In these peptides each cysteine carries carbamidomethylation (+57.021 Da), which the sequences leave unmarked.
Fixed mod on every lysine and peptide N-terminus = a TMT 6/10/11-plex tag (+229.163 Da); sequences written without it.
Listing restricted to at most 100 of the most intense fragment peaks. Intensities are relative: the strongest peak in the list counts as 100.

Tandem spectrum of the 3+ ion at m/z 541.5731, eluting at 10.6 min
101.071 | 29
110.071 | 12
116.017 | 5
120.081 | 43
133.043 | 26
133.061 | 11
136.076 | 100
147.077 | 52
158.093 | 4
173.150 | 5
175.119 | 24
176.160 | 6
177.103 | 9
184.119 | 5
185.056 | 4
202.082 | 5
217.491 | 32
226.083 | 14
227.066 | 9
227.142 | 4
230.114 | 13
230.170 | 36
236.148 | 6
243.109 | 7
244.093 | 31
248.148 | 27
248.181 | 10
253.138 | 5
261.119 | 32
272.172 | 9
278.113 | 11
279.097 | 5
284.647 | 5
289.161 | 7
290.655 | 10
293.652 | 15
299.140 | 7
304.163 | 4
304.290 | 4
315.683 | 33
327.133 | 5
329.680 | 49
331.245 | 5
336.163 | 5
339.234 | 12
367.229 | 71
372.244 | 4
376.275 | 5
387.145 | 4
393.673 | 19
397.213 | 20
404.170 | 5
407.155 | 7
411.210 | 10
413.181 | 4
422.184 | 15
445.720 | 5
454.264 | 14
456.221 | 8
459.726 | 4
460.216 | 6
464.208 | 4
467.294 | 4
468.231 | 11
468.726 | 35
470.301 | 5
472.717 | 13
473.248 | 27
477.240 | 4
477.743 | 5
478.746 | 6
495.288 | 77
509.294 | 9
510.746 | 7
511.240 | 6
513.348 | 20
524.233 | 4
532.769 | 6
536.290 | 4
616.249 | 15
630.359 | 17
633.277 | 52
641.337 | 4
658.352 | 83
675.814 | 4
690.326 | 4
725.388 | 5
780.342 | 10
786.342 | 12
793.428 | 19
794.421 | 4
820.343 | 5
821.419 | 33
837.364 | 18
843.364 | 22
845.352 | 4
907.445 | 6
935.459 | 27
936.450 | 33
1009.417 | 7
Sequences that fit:
* HSCGDGFCSRPN: almost certain
PTMs: only the fixed ones | Chemical formula: C62[13C]4H100N21[15N]O22S2 | Monoisotopic mass: 1621.6928 Da | Precursor error: +2.8 ppm | Cleavages seen: 10 of 11 | Neutral mass: 1621.697 Da | Termini: one end was not made by the enzyme
Fragment assignments:
ion	m/z
immonium H	110.071
immonium F	120.081
immonium C(cam)	133.043
y1	133.061
b1++	184.119
y2	230.114
tag ion	230.170
b4++	336.163
a1	339.234
b1	367.229
b5++	393.673
internal CSR	404.170
b6-H2O++	413.181
b6++	422.184
b2	454.264
y4-NH3	456.221
y4	473.248
y5-NH3	616.249
y5	633.277
y6	780.342
b5	786.342
y7-NH3	820.343
y7	837.364
b6	843.364
y9	1009.417

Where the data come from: The sample analysed here came from Rattus norvegicus. Experimental condition: material: adenohypophysis; multiplexed conditions: negative control and GnRH (gonadorelin) treated. The proteins underwent trypsin digestion. Mass spectrometer Q Exactive HF, fragmentation HCD.